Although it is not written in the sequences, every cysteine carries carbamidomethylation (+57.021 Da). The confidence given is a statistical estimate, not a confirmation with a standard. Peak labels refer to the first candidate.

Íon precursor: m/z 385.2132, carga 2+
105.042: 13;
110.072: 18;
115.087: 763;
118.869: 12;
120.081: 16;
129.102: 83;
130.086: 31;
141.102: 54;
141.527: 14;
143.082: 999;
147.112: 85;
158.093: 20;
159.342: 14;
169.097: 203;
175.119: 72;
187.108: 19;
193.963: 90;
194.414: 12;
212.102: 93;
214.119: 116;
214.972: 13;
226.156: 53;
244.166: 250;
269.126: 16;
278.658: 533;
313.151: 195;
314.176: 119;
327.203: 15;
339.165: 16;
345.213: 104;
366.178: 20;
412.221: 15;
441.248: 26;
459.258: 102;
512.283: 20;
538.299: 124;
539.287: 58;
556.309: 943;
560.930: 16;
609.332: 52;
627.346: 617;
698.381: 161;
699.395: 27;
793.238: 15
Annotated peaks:
- 143.08: b2
- 556.31: y5
- 115.09: a2
- 627.35: y6
- 278.66: y5^2
- 244.17: y2
- 169.10: int(AP)
- 313.15: int(PNT)
- 698.38: y7
- 538.30: y5-H2O
- 314.18: y6^2
- 214.12: b3
- 345.21: y3
- 459.26: y4
- 212.10: int(PN)
- 147.11: y1
- 129.10: y1-H2O
- 539.29: y5-NH3
- 141.10: int(AP-CO)
- 226.16: y2-H2O
- 609.33: y6-H2O
- 130.09: y1-NH3
- 441.25: y4-H2O
- 327.20: y3-H2O
Possible peptides:
1) AAAPNTPK | 0.99
Modifications: none; Precursor mass error: -1.5 ppm; Bonds covered: 7 of 7; Protein match: Proteoglycan 4 (PRG4, Q92954); Position in protein: 671-678; Protein's organism: Homo sapiens; Observed mass: 768.412 Da; Order taken from the database: none

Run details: The material is from Homo sapiens. Conditions of this sample: material: serum. The protease here was trypsin. Fragmentation = HCD.